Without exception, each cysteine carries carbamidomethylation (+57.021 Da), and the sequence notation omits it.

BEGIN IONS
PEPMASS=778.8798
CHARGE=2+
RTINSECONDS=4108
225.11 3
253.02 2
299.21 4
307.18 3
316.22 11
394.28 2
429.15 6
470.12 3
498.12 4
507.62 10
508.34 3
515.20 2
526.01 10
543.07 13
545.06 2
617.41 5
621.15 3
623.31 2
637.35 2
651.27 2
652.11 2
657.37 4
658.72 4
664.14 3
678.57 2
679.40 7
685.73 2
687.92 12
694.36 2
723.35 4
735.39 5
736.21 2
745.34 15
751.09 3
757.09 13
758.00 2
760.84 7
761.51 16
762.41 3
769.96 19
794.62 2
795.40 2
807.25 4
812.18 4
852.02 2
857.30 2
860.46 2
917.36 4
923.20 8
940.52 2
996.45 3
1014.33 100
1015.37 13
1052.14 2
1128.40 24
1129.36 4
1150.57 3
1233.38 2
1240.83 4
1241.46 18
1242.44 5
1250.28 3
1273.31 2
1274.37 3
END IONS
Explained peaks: 307.18: y3 +GPK(+6.02); 470.12: y4 +Y; 617.41: y5 +F; 687.92: y6 +A; 745.34: y7 +G; 860.46: y8 +D; 917.36: y9 +G; 1014.33: y10 +P; 507.62: y10^2; 1128.40: y11 +N; 1241.46: y12 +L; 316.22: b2 +WE; 429.15: b3 +L; 543.07: b4 +N; 812.18: b7 +PGD; 1250.28: b11; 996.45: y10-H2O; 526.01: b4-NH3; 679.40: b6-H2O; 923.20: b9-NH3; 515.20: a4; 769.96: p-H2O^2; 1015.37: y10 isotope; 1129.36: y11 isotope; 1242.44: y12 isotope
Top hit: WELNPGDGAFYGPK(+6.02) (prob. 0.99)
Modifications: a heavy SILAC label on K14
Calculated monoisotopic mass: 1555.7403 Da
Precursor error: +3.1 ppm
Share of listed intensity explained: 70%
Cleavages seen: 10 of 13
Protein: Threonine--tRNA ligase 1, cytoplasmic (Tars1, Q9D0R2)

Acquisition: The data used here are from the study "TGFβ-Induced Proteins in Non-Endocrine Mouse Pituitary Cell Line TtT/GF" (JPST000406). Species: Mus musculus. Experimental condition: strain: TtT/GF; material: cultured cells; silac mix: vehicle (light) and TGFβ (heavy); fraction: fraction 2. Cleaved with trypsin. Acquisition instrument: LTQ Orbitrap. Fragment masses are of low resolution, good to about 0.5 m/z.